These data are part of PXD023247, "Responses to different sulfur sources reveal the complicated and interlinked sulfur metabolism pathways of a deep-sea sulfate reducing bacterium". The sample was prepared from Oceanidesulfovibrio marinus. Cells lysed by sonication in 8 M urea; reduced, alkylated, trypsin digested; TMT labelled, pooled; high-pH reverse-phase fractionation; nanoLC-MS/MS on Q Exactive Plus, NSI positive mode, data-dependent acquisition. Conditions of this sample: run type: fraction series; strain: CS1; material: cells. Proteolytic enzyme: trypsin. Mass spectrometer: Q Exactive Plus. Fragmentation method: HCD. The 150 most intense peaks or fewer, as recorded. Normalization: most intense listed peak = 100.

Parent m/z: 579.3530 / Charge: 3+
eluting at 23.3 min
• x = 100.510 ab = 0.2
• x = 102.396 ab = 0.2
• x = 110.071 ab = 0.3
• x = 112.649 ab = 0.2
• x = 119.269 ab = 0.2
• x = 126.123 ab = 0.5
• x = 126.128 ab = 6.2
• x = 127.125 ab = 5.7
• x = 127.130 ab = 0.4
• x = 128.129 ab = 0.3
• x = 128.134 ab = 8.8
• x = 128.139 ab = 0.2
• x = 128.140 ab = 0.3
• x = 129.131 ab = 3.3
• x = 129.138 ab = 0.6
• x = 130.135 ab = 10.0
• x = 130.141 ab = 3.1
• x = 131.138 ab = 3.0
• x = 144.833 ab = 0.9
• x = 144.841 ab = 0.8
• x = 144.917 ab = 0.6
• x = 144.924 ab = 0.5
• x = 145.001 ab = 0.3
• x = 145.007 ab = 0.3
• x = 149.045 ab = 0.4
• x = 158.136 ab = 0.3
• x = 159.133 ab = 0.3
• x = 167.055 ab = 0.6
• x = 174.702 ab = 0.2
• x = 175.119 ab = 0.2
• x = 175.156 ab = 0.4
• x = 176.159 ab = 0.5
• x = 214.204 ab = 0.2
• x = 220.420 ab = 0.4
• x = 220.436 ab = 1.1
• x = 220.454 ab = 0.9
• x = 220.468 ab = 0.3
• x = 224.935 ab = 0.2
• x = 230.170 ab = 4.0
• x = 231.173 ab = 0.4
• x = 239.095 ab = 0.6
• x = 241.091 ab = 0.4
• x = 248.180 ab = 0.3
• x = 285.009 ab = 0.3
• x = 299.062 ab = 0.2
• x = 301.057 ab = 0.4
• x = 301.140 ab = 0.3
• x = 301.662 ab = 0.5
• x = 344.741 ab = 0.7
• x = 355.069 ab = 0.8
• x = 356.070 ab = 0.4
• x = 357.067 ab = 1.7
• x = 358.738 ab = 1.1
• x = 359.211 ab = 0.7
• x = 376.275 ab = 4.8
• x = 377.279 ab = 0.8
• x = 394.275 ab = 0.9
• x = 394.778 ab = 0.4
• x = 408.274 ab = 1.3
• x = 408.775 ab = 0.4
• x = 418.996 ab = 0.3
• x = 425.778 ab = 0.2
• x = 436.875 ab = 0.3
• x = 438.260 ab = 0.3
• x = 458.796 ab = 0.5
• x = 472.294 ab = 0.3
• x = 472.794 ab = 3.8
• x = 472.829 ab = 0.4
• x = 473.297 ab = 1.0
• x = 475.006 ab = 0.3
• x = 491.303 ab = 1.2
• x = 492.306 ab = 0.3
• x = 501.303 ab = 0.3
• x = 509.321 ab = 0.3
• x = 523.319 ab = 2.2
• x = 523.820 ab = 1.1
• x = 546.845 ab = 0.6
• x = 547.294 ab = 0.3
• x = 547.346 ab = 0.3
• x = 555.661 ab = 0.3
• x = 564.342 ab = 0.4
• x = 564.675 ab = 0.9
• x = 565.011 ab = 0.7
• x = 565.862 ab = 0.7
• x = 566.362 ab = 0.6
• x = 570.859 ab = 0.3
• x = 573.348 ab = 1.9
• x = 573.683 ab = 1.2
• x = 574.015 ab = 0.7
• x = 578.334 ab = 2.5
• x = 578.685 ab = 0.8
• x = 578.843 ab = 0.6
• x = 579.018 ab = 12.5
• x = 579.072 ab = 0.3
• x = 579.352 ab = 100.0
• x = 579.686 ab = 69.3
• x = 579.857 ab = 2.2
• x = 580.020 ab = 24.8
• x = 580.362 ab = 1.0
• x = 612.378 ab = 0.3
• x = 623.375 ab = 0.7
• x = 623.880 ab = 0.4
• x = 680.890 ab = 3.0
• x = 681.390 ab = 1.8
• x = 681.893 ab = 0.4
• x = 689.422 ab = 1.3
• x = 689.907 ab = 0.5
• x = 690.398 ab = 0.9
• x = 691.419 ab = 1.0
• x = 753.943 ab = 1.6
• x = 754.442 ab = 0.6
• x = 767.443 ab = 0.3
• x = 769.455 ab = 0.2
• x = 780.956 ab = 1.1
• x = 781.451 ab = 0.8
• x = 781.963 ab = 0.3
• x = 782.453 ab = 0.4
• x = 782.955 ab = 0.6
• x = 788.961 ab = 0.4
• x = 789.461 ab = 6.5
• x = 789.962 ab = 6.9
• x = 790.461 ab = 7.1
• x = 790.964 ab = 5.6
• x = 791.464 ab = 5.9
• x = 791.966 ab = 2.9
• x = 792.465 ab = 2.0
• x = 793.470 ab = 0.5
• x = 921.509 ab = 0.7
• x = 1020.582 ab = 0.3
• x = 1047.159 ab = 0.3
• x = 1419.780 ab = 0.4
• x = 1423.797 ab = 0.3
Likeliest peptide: (+229.16)-EK(+229.16)VETLSDK(+229.16) [0.99]
Chemical formula: C68[13C]12H137N14[15N]3O24
Explained intensity: 75%
Bond coverage: 7 of 8
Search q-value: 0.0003
From protein: Valine--tRNA ligase (valS, A0ABX6NJ08)
Precursor neutral mass: 1735.037 Da
Order not fixed by the main ion series: L6-S7
Peak identities:
126.123 → reporter
126.128 → reporter
127.125 → reporter
127.130 → reporter
128.129 → reporter
128.134 → reporter
128.139 → reporter
128.140 → reporter
129.131 → reporter
129.138 → reporter
130.135 → reporter
130.141 → reporter
131.138 → reporter
230.170 → cleaved tag
231.173 → cleaved tag M+1
358.738 → b2++
359.211 → b1
376.275 → y1
377.279 → y1 M+1
408.274 → b3++
408.775 → b3++ M+1
472.794 → b4++
473.297 → b4++ M+1
491.303 → y2
492.306 → y2 M+1
523.319 → b5++
523.820 → b5++ M+1
570.859 → b6-H2O++
573.348 → p-H2O+++
573.683 → p-H2O+++ M+1
574.015 → p-H2O+++ M+2
579.352 → p+++
579.686 → p+++ M+1
580.020 → p+++ M+2
623.375 → b7++
623.880 → b7++ M+1
680.890 → b8++
681.390 → b8++ M+1
681.893 → b8++ M+2
689.422 → y8++
691.419 → y4
921.509 → y6
1020.582 → y7